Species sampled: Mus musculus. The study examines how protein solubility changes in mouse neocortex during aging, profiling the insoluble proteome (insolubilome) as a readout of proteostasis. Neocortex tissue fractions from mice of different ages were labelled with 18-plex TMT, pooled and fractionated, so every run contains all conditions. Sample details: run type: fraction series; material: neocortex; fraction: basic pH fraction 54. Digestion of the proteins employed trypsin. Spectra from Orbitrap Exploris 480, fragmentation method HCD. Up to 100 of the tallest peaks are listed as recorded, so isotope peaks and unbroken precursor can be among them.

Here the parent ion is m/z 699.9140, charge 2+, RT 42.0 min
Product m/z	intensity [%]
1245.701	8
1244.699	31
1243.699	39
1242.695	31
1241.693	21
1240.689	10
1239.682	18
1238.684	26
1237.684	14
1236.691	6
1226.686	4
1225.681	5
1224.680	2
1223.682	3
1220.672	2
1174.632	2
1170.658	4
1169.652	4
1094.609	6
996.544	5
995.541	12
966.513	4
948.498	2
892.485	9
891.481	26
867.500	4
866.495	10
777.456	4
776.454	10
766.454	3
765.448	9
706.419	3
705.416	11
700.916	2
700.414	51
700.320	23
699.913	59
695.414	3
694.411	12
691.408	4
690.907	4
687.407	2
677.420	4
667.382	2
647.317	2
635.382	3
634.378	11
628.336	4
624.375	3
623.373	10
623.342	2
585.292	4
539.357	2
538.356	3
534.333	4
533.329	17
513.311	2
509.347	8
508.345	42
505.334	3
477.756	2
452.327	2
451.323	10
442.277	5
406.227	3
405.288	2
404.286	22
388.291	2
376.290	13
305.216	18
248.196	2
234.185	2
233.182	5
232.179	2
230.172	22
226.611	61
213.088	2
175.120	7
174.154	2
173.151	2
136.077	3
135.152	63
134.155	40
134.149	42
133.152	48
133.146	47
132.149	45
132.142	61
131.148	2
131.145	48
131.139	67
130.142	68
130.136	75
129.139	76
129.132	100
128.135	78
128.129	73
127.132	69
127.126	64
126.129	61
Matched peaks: 451.323 (y1+ +K(tmtpro)), 508.345 (y2+ +G), 623.373 (y3+ +D), 694.411 (y4+ +A), 765.448 (y5+ +A), 866.495 (y6+ +T), 995.541 (y7+ +E), 404.286 (b1+ +(tmtpro)-V), 533.329 (b2+ +E), 634.378 (b3+ +T), 705.416 (b4+ +A), 776.454 (b5+ +A), 891.481 (b6+ +D), 948.498 (b7+ +G), 687.407 (b4-H2O+), 376.290 (a1+), 505.334 (a2+), 677.420 (a4+), 690.907 (precursor-H2O++), 699.913 (precursor++), 305.216 (tag ion), 126.129 (reporter ion), 127.126 (reporter ion), 127.132 (reporter ion), 128.129 (reporter ion), 128.135 (reporter ion), 129.132 (reporter ion), 129.139 (reporter ion), 130.136 (reporter ion), 130.142 (reporter ion), 131.139 (reporter ion), 131.145 (reporter ion), 131.148 (reporter ion), 132.142 (reporter ion), 132.149 (reporter ion), 133.146 (reporter ion), 133.152 (reporter ion), 134.149 (reporter ion), 134.155 (reporter ion), 135.152 (reporter ion), 405.288 (b1+ isotope), 452.327 (y1+ isotope), 509.347 (y2+ isotope), 534.333 (b2+ isotope), 624.375 (y3+ isotope), 635.382 (b3+ isotope), 691.408 (precursor-H2O++ isotope), 695.414 (y4+ isotope), 700.414 (precursor++ isotope), 700.916 (precursor++ 2nd isotope), 706.419 (b4+ isotope), 766.454 (y5+ isotope), 777.456 (b5+ isotope), 867.500 (y6+ isotope), 892.485 (b6+ isotope), 996.544 (y7+ isotope)
Top hit: (tmtpro)-VETAADGK(tmtpro) (confidence 0.99)
Modifications: a TMTpro tag on the N-terminus and a TMTpro tag on K8; Chemical formula: C48[13C]14H105N11[15N]4O20; Monoisotopic mass: 1397.8011 Da; Precursor mass error: +8.8 ppm; Matched intensity: 79%; Bond coverage: 7 of 7; Measured neutral mass: 1397.813 Da; Stretches of unproven order: none